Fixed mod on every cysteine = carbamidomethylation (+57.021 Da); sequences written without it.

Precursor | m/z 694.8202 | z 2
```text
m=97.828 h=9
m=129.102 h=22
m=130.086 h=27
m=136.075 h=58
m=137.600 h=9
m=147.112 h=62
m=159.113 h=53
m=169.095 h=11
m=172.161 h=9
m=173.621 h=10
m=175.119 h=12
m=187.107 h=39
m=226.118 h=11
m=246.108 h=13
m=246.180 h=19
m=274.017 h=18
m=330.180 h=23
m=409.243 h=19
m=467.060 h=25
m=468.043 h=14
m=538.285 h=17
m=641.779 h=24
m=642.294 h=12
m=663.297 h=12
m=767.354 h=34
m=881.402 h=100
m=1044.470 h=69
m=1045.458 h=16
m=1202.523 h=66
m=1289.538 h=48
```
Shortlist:
1) VSGTYNNDEYVK (confidence 99%)
Modified residues: none | Molecular formula: C60H89N15O23 | Calculated monoisotopic mass: 1387.6256 Da | Share of listed intensity explained: 64% | Backbone bonds with an ion: 7 of 11 | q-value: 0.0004 | Order not shown by the fragments: V1-S2, G3-Y5, N7-D8
Assignments:
147.112,y1
246.180,y2
409.243,y3
538.285,y4
767.354,y6
881.402,y7
1202.523,y10
187.107,b2
129.102,y1-H2O
130.086,y1-NH3
169.095,b2-H2O
226.118,b3-H2O
159.113,a2
246.108,internal SGT
136.075,Imm-Y

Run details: The sample was prepared from Flavobacterium johnsoniae. Sample details: strain: CJ1827 (streptomycin-resistant derivative of ATCC 17061); material: cell lysate; medium: Casitone Yeast Extract (CYE); extract: anti-GFP co-immunoprecipitation after DSSO cross-linking. Digestion enzyme: trypsin. Data acquired on Q Exactive Plus. These are deconvoluted peaks, so an ion of higher charge, the precursor included, can appear at its 1+ m/z.